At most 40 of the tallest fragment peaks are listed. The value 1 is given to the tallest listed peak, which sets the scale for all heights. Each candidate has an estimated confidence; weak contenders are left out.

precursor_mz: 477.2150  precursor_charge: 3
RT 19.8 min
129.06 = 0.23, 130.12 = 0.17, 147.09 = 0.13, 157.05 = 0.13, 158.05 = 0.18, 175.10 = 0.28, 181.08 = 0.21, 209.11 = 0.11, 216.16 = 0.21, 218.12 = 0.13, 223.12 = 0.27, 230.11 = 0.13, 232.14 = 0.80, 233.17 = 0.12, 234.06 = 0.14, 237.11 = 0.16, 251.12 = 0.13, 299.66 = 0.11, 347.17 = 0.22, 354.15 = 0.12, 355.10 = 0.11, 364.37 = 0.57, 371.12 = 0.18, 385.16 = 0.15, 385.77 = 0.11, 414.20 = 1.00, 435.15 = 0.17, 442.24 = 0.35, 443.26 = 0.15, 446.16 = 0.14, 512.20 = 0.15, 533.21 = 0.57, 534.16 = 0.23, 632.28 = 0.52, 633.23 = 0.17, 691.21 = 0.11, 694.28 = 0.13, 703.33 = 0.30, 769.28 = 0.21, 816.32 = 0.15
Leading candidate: SQNDSEHVSVDGR
Assignment confidence: 99%
Calculated monoisotopic mass: 1428.6229 Da | Share of listed intensity explained: 40% | Backbone bonds with an ion: 8 of 12 | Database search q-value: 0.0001 | Source protein: Uncharacterized protein YodD (yodD, P64519)
Peaks accounted for:
175.10: y1
232.14: y2
347.17: y3
446.16: y4
533.21: y5
632.28: y6
769.28: y7
385.16: y7^2+
216.16: b2
157.05: y1-H2O
158.05: y1-NH3
534.16: y5 13C
633.23: y6 13C

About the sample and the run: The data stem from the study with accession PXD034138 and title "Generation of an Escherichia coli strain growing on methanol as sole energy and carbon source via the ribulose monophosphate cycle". Sample from Escherichia coli. The sample: material: cells. Enzyme used for proteolysis: trypsin. Acquisition was done on Orbitrap Fusion Lumos. The fragment scans are low resolution (about ±0.5 m/z).